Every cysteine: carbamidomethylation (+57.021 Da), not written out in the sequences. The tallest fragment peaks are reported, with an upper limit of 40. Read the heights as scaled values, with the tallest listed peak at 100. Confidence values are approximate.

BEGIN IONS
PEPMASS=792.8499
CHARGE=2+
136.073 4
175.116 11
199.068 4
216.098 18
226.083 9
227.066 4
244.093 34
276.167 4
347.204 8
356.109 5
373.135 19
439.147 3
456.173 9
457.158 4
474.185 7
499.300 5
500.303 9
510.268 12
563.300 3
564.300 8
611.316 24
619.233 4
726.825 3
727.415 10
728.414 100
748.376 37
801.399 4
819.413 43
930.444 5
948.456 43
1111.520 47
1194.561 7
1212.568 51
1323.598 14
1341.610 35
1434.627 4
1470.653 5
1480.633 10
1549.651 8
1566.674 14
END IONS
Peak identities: [(276.167, "y(2)"), (347.204, "y(3)"), (510.268, "y(4)"), (611.316, "y(5)"), (748.376, "y(6)"), (819.413, "y(7)"), (948.456, "y(8)"), (1111.520, "y(9)"), (1212.568, "y(10)"), (1341.610, "y(11)"), (1470.653, "y(12)"), (244.093, "b(2)"), (373.135, "b(3)"), (474.185, "b(4)"), (801.399, "y(7)-H2O"), (930.444, "y(8)-H2O"), (1194.561, "y(10)-H2O"), (1323.598, "y(11)-H2O"), (726.825, "y(12)-H2O 2+"), (226.083, "b(2)-H2O"), (227.066, "b(2)-NH3"), (356.109, "b(3)-NH3"), (456.173, "b(4)-H2O"), (457.158, "b(4)-NH3"), (619.233, "b(5)-H2O"), (216.098, "a(2)")]
Call: NEETYEAHTYATR [firm, 99%]
PTMs: none
Elemental formula: C67H97N19O26
Monoisotopic mass: 1583.6852 Da
Precursor error: +0.0 ppm
Intensity explained: 70%
Protein's organism: Streptomyces rimosus
Measured neutral mass: 1583.685 Da
Stretches of unproven order: T12-R13

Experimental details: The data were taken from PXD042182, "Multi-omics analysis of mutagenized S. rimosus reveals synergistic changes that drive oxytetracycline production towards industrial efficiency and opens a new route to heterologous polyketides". Sample from Streptomyces rimosus subsp. rimosus. Sample conditions: material: cells. Proteins were digested with trypsin. Note that the instrument was Q Exactive HF. Fragment m/z values are singly charged equivalents where a charge could be assigned, and as recorded otherwise.